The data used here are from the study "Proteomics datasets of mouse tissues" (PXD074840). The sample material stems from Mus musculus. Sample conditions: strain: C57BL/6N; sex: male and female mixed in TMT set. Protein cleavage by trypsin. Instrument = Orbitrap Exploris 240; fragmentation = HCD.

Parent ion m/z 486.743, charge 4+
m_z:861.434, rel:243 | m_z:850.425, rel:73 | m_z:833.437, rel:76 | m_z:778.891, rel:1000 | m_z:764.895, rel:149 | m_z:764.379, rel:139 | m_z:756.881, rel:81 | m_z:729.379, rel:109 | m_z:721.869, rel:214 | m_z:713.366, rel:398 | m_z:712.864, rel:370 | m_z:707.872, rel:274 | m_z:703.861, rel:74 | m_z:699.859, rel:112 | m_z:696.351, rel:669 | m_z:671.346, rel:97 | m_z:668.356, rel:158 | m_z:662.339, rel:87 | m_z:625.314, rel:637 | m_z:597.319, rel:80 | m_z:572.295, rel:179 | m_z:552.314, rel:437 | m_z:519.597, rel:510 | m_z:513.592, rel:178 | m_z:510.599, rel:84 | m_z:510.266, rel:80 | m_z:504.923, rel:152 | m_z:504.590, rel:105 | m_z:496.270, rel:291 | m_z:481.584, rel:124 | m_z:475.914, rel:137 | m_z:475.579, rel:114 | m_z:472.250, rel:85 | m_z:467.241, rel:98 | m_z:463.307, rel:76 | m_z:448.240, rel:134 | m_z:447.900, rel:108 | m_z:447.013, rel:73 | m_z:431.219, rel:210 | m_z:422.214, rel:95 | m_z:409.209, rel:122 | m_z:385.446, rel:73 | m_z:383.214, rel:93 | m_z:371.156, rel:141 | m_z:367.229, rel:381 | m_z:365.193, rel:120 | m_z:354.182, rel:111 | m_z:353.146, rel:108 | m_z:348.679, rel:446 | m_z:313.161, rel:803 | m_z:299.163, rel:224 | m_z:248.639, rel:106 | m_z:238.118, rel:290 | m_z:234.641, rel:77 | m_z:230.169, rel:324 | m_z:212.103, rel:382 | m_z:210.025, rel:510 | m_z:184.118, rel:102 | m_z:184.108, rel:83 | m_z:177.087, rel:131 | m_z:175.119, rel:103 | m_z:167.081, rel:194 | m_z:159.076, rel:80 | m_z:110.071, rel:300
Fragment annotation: 177.087 (y2); 367.229 (b1); 184.118 (b1++); 496.270 (b2); 248.639 (b2++); 625.314 (b3); 313.161 (b3++); 696.351 (b4); 348.679 (b4++); 850.425 (b6); 572.295 (b8++); 671.346 (b10++); 447.900 (b10+++); 721.869 (b11++); 481.584 (b11+++); 778.891 (b12++); 519.597 (b12+++); 159.076 (y2-H2O); 371.156 (y4-NH3); 662.339 (b10-H2O++); 712.864 (b11-H2O++); 597.319 (a3); 668.356 (a4); 184.108 (int NP-CO); 212.103 (int NP); 448.240 (int PGHR); 110.071 (Imm-H); 230.169 (whole tag); 713.366 (b11-H2O++ isotope)
Putative IDs: {"(+229.16)-HEEAPGHRPTTNPNAS": "99%"}
Modifications: a TMT 6/10/11-plex tag on the N-terminus; Elemental formula: C78[13C]4H127N26[15N]O28; Theoretical neutral mass: 1942.9448 Da; Matched intensity: 62%; Cleavages seen: 10 of 15; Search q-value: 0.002; Taxon: Mus musculus; Residues whose order the peaks leave open: P5-G6, H7-R8, P9-T10, P13-N14, A15-S16